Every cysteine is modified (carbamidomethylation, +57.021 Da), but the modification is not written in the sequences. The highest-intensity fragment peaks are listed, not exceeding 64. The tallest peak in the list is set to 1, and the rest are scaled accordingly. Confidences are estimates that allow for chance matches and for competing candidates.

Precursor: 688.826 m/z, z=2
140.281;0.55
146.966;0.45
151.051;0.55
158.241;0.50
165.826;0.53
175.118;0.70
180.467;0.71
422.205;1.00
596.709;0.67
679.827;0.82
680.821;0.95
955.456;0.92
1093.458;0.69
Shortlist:
1. RDVKPDEDMSGK, toss-up, 60%
Peak assignments: y4 (422.205), parent-H2O²⁺ (679.827), b8 (955.456)

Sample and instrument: Organism: Homo sapiens. Sample details: material: retinal pigment epithelium, organelle-enriched fraction; clinical group: no AMD (Minnesota Grading System stage 1). Digested with trypsin. Mass spectrometer used: Orbitrap Fusion Lumos.